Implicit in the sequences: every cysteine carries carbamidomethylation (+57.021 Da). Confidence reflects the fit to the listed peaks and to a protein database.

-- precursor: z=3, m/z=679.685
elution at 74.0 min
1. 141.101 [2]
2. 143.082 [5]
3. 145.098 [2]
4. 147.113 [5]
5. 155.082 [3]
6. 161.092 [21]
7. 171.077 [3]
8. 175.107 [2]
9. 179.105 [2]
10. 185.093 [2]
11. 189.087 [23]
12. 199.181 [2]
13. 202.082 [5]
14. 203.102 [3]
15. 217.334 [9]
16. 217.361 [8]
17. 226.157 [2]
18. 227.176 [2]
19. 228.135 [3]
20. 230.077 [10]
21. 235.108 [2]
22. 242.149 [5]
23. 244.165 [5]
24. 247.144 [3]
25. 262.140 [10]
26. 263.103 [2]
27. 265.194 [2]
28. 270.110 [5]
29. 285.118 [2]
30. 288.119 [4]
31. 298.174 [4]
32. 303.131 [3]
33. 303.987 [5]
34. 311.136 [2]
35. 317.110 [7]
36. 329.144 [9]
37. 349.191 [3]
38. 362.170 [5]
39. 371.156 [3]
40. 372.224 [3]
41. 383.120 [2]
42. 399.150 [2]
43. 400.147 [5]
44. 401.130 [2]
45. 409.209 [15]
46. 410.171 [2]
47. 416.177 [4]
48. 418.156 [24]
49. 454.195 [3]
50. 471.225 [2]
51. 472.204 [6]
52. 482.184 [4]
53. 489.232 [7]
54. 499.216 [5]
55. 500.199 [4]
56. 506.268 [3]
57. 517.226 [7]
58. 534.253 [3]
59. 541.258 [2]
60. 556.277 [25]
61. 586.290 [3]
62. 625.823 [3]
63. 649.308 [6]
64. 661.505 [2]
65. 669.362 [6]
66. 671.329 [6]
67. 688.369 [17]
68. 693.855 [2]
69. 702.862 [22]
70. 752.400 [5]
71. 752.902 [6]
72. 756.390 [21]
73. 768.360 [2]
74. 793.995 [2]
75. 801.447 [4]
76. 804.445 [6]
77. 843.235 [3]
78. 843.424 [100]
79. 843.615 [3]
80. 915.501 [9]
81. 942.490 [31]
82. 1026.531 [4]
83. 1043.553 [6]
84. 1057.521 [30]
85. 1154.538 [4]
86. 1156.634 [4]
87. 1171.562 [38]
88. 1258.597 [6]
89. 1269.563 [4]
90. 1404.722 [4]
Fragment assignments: 147.11 y1 | 244.17 y2 | 625.82 y11++ | 1404.72 y13 | 702.86 y13++ | 752.40 y14++ | 288.12 b3 | 534.25 b5 | 226.16 y2-H2O | 693.86 y13-H2O++ | 155.08 b2-H2O | 270.11 b3-H2O | 145.10 a2 | 752.90 y14++ isotope
Sequence: ATDFVVPGPGTVEMTYKPK (prob. 90%)
Explained intensity: 11% | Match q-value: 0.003 | Source protein: Isocitrate dehydrogenase [NADP] (idh1, Q802Y2) | Measured neutral mass: 2036.033 Da | Residues the ladder does not order: A1-D3, F4-V5, P7-G8, P9-K17
Looks chimeric with: TSNDVSSIFFDK (2+, m/z 680.32): 189.09 b2 | 262.14 y2 | 303.13 b3 | 409.21 y3 | 418.16 b4 | 517.23 b5 | 556.28 y4 | 669.36 y5 | 756.39 y6 | 843.42 y7 | 942.49 y8 | 1057.52 y9 | 1171.56 y10 | 1258.60 y11

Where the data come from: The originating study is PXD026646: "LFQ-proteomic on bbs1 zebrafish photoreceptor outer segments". Species: Danio rerio. Conditions of this sample: material: photoreceptor outer segments (retina); genotype: bbs1 knockout; time: adult, 5 months; extract: sucrose gradient enriched outer segments. The enzyme used for digestion was trypsin. Mass spectrometer: Q Exactive HF. Fragmentation method: HCD.